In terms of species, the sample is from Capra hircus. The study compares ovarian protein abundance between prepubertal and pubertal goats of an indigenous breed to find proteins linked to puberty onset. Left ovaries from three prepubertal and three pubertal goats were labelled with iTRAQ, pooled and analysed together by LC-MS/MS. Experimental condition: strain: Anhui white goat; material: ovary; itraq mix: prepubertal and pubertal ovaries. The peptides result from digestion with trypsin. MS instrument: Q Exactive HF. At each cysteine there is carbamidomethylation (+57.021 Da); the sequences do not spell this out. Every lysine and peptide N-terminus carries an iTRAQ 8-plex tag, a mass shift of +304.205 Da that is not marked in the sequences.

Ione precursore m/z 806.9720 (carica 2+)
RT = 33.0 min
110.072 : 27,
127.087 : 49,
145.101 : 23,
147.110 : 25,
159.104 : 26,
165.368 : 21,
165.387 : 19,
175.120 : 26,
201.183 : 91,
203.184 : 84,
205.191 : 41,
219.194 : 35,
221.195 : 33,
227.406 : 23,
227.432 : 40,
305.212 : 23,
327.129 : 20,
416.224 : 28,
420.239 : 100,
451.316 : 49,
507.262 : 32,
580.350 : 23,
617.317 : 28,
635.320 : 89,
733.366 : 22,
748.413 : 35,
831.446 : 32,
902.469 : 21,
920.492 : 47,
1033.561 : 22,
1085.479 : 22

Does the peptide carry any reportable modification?
No, nothing to report.

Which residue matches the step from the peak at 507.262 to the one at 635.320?
The spacing comes out at 128.058. That corresponds to glutamine (Q), residue mass 128.059.

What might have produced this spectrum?
DSQITAIEK (99%)

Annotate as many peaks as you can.
whole tag = 305.212 | b1 = 420.239 | y1 = 451.316 | b2 = 507.262 | y2 = 580.350 | b3-H2O = 617.317 | b3 = 635.320 | b4 = 748.413 | b5-H2O = 831.446 | b6-H2O = 902.469 | b6 = 920.492 | b7 = 1033.561